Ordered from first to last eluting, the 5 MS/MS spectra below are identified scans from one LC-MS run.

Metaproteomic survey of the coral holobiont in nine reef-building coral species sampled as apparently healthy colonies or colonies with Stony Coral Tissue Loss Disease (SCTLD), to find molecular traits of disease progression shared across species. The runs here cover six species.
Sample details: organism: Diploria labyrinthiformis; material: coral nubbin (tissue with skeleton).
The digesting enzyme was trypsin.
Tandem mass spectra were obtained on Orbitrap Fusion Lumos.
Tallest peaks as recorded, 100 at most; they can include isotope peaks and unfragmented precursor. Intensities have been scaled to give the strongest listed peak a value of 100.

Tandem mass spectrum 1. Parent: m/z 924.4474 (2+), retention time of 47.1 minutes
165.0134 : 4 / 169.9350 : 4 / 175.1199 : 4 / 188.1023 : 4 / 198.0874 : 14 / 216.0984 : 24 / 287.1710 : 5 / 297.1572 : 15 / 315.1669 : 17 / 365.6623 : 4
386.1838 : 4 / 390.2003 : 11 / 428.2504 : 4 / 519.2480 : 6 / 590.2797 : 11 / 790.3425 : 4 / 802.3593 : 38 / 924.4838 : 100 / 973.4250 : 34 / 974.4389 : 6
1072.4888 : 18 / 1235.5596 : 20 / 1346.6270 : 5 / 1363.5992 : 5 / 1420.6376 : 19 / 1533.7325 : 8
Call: NTVLGQYIGNPDAEGDGK
Match confidence: 90%
Explained intensity: 39%
Assignments: y11 = 1072.4888 | y12 = 1235.5596 | y13 = 1363.5992 | y14 = 1420.6376 | y15 = 1533.7325 | b2 = 216.0984 | b3 = 315.1669 | b4 = 428.2504 | b2-H2O = 198.0874 | b3-H2O = 297.1572 | a2 = 188.1023 | a3 = 287.1710

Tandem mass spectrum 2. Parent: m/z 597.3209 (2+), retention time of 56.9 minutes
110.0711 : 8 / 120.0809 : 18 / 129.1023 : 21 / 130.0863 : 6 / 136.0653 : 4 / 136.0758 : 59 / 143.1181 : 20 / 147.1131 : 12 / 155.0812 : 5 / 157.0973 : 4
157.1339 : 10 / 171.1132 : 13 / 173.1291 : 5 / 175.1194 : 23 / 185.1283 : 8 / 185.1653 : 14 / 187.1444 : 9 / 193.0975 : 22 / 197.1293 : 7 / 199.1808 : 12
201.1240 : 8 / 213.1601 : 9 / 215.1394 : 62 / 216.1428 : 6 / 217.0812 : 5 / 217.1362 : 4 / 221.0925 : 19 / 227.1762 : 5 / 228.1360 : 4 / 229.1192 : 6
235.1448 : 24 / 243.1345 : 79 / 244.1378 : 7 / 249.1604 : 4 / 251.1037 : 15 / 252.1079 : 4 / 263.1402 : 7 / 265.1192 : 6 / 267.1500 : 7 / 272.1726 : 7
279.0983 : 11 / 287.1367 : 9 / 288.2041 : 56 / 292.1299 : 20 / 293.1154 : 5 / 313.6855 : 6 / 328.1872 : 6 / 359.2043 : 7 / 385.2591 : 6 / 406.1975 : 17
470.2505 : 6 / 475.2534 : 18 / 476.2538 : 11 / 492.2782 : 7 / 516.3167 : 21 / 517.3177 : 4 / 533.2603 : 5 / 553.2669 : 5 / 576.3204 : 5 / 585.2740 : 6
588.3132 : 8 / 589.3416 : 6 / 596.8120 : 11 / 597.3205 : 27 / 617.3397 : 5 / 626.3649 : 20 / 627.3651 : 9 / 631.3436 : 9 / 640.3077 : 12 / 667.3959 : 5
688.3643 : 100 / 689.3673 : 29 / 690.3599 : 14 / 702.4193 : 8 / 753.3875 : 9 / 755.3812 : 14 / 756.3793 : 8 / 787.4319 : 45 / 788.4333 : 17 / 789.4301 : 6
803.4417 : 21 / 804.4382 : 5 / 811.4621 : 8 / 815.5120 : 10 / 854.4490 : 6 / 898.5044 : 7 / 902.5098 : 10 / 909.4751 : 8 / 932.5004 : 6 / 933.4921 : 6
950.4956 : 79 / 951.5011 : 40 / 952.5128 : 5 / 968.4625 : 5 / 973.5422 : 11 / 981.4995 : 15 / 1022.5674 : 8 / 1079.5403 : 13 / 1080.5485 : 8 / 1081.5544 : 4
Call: LEYVGDLDLR picked at isotope +1
Match confidence: 99%
Explained intensity: 55%
Assignments: y1 = 175.1194 | y2 = 288.2041 | y4 = 516.3167 | y5 = 631.3436 | y6 = 688.3643 | y7 = 787.4319 | y8 = 950.4956 | y9 = 1079.5403 | b2 = 243.1345 | b3 = 406.1975 | a2 = 215.1394 | parent++ = 596.8120 | int. VG-CO = 129.1023 | int. VG = 157.0973 | int. DL-CO = 201.1240 | int. DL = 229.1192 | int. YV-CO = 235.1448 | int. YV = 263.1402 | int. EY-CO = 265.1192 | int. EY = 293.1154 | immonium Y = 136.0758 | a2 isotope = 216.1428 | b2 isotope = 244.1378 | y4 isotope = 517.3177 | y6 isotope = 689.3673 | y7 isotope = 788.4333 | y7 2nd isotope = 789.4301 | y8 isotope = 951.5011 | y8 2nd isotope = 952.5128 | y9 isotope = 1080.5485 | y9 2nd isotope = 1081.5544

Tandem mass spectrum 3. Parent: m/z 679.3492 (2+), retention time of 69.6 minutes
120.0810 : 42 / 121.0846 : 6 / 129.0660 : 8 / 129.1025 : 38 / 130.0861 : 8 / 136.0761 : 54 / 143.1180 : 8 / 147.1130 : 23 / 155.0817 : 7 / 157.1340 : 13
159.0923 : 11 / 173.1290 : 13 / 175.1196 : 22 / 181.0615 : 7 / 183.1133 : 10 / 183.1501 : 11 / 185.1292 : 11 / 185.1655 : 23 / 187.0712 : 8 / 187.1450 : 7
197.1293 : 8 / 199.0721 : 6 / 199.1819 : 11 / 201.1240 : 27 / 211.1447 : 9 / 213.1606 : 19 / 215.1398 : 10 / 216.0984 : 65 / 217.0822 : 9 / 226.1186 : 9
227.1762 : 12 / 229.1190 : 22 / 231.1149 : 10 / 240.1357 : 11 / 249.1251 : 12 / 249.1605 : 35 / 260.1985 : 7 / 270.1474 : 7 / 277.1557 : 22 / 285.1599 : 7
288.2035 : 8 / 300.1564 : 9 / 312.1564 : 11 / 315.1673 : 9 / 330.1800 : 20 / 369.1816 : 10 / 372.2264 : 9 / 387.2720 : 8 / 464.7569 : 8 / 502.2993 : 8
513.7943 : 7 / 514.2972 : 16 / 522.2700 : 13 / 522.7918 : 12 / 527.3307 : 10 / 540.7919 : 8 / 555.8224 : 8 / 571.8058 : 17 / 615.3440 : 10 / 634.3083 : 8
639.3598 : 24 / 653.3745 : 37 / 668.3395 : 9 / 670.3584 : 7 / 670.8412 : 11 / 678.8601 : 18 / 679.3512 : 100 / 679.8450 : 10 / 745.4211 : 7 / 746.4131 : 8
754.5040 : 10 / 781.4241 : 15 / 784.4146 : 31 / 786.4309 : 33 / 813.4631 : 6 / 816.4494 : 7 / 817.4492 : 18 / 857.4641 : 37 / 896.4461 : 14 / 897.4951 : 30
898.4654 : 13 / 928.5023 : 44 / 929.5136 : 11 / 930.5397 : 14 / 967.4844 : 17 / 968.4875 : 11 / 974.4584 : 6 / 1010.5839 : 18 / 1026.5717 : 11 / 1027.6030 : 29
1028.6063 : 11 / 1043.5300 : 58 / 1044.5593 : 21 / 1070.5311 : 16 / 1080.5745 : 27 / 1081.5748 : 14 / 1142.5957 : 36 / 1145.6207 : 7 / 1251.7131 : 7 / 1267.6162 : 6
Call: TNVDAAFHN(deam)LVR
Match confidence: 98%
Explained intensity: 34%
Assignments: y1 = 175.1196 | y3 = 387.2720 | y4 = 502.2993 | y5 = 639.3598 | y6 = 786.4309 | y7 = 857.4641 | y8 = 928.5023 | y8++ = 464.7569 | y9 = 1043.5300 | y9++ = 522.2700 | y10 = 1142.5957 | y10++ = 571.8058 | b2 = 216.0984 | b3 = 315.1673 | b2-NH3 = 199.0721 | parent-NH3++ = 670.8412 | parent++ = 679.3512 | immonium F = 120.0810 | immonium F isotope = 121.0846 | y8 isotope = 929.5136

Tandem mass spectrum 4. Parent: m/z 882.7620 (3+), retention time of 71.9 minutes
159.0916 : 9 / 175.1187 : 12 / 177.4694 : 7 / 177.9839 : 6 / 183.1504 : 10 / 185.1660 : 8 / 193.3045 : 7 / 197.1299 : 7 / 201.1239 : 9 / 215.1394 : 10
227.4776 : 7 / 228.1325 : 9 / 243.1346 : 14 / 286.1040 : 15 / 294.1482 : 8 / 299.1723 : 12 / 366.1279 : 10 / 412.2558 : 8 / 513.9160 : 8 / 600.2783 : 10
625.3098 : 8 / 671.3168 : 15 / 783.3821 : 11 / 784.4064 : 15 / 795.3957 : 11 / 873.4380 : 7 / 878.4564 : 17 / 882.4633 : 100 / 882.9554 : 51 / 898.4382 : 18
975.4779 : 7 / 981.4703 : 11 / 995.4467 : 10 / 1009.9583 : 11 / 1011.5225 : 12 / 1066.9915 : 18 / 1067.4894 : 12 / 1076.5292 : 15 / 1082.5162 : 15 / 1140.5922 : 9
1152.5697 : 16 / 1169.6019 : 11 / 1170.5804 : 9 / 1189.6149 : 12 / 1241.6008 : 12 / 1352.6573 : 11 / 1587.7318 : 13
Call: ELDGASVC(cam)VQSGTTTELNLADYFR
Match confidence: 90%
Explained intensity: 21%
Assignments: y1 = 175.1187 | y4 = 600.2783 | y5 = 671.3168 | y6 = 784.4064 | y7 = 898.4382 | y8 = 1011.5225 | y10 = 1241.6008 | b2 = 243.1346 | a2 = 215.1394 | int. NLA = 299.1723 | int. LNLA = 412.2558

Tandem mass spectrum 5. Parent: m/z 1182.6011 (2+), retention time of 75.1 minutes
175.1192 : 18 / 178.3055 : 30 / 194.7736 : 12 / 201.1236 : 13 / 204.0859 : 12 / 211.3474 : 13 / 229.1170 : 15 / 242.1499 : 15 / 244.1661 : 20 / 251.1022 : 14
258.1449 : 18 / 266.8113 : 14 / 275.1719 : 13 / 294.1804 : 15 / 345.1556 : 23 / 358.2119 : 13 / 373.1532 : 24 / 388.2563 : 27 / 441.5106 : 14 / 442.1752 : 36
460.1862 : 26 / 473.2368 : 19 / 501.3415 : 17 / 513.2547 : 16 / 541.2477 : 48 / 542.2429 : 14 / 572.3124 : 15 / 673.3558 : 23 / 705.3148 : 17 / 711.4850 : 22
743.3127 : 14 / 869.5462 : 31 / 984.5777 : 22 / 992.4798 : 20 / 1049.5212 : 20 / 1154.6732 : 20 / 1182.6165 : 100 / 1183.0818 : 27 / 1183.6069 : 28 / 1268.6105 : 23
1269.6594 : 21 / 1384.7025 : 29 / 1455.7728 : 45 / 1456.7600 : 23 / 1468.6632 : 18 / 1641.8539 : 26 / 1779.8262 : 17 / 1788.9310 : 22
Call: QGGFSVFWADDGLDTGPILLQK
Match confidence: 90%
Explained intensity: 29%
Assignments: y2 = 275.1719 | y3 = 388.2563 | y4 = 501.3415 | y6 = 711.4850 | y8 = 869.5462 | y9 = 984.5777 | y11 = 1154.6732 | y14 = 1455.7728 | y15 = 1641.8539 | y16 = 1788.9310 | y2-NH3 = 258.1449 | b4-NH3 = 373.1532 | b5-NH3 = 460.1862